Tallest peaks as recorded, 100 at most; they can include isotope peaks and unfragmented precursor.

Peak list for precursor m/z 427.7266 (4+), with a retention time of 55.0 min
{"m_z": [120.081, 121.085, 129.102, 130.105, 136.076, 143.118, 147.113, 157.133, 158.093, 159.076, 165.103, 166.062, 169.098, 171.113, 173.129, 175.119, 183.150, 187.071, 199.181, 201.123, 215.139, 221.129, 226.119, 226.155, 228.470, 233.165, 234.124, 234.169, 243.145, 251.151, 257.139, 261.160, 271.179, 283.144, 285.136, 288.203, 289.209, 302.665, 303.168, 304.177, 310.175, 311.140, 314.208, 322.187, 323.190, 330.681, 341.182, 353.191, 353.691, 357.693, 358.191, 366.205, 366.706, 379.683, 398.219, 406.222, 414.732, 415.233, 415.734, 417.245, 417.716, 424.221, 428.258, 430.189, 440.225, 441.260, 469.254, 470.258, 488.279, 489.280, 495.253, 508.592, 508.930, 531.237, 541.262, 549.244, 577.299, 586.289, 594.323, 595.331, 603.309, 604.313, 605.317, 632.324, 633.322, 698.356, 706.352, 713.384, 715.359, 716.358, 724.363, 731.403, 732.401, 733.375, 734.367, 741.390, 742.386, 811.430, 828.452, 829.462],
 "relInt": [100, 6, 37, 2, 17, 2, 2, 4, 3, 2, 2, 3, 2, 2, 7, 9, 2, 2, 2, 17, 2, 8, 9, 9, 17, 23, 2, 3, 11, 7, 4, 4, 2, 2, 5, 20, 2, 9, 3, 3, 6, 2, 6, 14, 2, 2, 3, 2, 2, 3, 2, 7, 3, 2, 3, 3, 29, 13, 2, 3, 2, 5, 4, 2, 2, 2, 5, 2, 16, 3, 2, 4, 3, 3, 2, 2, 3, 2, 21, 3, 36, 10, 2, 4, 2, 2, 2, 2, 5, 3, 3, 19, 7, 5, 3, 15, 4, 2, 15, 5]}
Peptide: ALHFYTFPKDAELR
Reliability: 99%
Other possibilities: n/a
PTMs: none; Elemental formula: C81H118N20O21; Monoisotopic mass: 1706.8780 Da; Protein: THAP domain-containing protein 11 (THAP11, Q96EK4); Position in protein: 20-33; Measured neutral mass: 1706.877 Da; Order not shown by the fragments: A1-L2, T6-F7
Marked peaks:
m/z 120.081: imm. F
m/z 121.085: imm. F iso1
m/z 136.076: imm. Y
m/z 157.133: a2
m/z 158.093: y1-NH3
m/z 159.076: internal DA-CO
m/z 175.119: y1
m/z 187.071: internal DA
m/z 226.155: internal PK
m/z 251.151: internal LH
m/z 257.139: internal HF-CO
m/z 271.179: y2-NH3
m/z 283.144: internal FY-CO
m/z 285.136: internal HF
m/z 288.203: y2
m/z 289.209: y2 iso1
m/z 304.177: b3-H2O
m/z 311.140: internal FY
m/z 322.187: b3
m/z 323.190: b3 iso1
m/z 341.182: internal PKD
m/z 357.693: y6-NH3++
m/z 358.191: y6-NH3++ iso1
m/z 366.205: y6++
m/z 366.706: y6++ iso1
m/z 398.219: internal LHF
m/z 406.222: y7-NH3++
m/z 414.732: y7++
m/z 415.233: y7++ iso1
m/z 415.734: y7++ iso2
m/z 417.245: y3
m/z 441.260: a4
m/z 469.254: b4
m/z 470.258: b4 iso1
m/z 488.279: y4
m/z 489.280: y4 iso1
m/z 508.592: y12+++
m/z 508.930: y12+++ iso1
m/z 541.262: internal PKDAE
m/z 549.244: internal HFYT
m/z 603.309: y5
m/z 604.313: y5 iso1
m/z 605.317: y5 iso2
m/z 632.324: b5
m/z 633.322: b5 iso1
m/z 715.359: b6-H2O
m/z 716.358: b6-H2O iso1
m/z 731.403: y6
m/z 732.401: y6 iso1
m/z 811.430: y7-NH3
m/z 828.452: y7
m/z 829.462: y7 iso1

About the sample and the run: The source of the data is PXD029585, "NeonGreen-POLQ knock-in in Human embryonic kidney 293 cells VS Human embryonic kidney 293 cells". Species of origin: Homo sapiens. Nuclear extracts (5 mg) immunoprecipitated with mNeonGreen-Trap magnetic agarose beads, on-bead trypsin/LysC digestion, C18 StageTip desalting; label-free nanoLC-MS/MS on Orbitrap Exploris 480. Sample conditions: strain: HEK-293T; material: nuclear extract; extract: mNeonGreen-Trap immunoprecipitation. Proteolysis: trypsin. Acquisition: HCD on Orbitrap Exploris 480.